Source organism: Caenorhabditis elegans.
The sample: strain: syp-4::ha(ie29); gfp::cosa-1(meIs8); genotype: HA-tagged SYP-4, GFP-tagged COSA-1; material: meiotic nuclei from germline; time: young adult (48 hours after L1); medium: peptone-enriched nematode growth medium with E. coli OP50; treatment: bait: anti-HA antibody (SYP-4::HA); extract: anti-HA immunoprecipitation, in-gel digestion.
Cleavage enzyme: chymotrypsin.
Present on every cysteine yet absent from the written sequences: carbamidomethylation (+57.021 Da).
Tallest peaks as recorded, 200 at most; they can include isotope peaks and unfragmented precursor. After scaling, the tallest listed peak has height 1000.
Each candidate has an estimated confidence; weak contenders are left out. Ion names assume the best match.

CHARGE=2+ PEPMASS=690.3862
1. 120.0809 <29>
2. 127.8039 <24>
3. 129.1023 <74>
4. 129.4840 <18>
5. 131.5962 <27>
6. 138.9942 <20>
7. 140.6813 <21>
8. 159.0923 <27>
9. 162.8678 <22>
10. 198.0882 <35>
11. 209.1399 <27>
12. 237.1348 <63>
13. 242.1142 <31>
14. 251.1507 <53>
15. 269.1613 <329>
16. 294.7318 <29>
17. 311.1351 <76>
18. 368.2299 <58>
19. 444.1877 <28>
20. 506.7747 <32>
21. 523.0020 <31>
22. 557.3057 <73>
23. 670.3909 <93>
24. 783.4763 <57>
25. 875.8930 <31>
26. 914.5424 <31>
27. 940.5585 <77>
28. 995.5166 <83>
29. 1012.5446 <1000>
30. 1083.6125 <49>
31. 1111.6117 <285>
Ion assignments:
1012.54 → b9
269.16 → y2
1111.61 → b10
670.39 → b6
995.52 → b9-NH3
557.31 → b5
237.13 → VH internal
368.23 → y3
783.48 → b7
251.15 → y2-H2O
1083.61 → a10
506.77 → b9²⁺
209.14 → VH-CO internal
Likeliest peptide: RGTIEILNDVHL
How sure: high
Calculated monoisotopic mass: 1378.7569 Da
Matched intensity: 78%
From protein: Large ribosomal subunit protein uL10 (rplp-0, Q93572)
Location: 149-160
Neutral mass: 1378.758 Da
Termini: one end was not made by the enzyme